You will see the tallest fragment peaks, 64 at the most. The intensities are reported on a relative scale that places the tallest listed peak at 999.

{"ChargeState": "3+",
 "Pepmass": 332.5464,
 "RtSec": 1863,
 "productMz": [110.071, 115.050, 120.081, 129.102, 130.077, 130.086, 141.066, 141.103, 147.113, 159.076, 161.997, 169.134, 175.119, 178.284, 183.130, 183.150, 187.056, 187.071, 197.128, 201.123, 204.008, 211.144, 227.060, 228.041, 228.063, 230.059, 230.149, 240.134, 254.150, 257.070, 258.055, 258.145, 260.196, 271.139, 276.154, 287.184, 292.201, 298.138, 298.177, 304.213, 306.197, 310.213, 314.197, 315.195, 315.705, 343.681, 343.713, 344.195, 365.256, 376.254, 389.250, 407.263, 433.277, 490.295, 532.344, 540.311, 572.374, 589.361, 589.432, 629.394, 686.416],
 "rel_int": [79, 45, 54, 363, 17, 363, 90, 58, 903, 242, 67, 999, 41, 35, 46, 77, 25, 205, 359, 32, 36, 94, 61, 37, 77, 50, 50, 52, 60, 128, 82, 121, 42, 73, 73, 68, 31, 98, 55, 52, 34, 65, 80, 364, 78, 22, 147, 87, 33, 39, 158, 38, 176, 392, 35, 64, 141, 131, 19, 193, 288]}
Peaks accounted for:
mz,ion
129.10,y1-H2O+
130.09,y1-NH3+
147.11,y1+
183.15,a2+
211.14,b2+
292.20,b3-H2O+
298.18,int PVT
310.21,b3+
343.71,y5++
389.25,y2+
407.26,b4+
490.30,y3+
540.31,int PVTK(gg)
589.36,y4+
686.42,y5+
First choice: IPVPVTK(gg)K
Probability correct: 0.99
Mods: a diglycine remnant of ubiquitin on K7; Intensity explained: 39%; Source protein: Titin (Ttn, A2ASS6); Residues whose order the peaks leave open: I1-P2

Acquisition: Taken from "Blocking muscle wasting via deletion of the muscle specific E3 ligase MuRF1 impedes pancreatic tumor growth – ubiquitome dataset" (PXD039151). The sample was obtained from Mus musculus. Tibialis anterior muscles pooled per group (3-6 mice), proteins extracted and trypsin digested, diGly (K-ε-GG) peptides enriched with the PTMScan Ubiquitin Remnant Motif kit, LC-MS/MS on Orbitrap Fusion Lumos. Sample conditions: material: tibialis anterior muscle (pooled); extract: diGly (K-ε-GG) ubiquitin remnant peptide enrichment. Enzymatic digestion was performed using trypsin. Spectra from Orbitrap Fusion Lumos, fragmentation method HCD.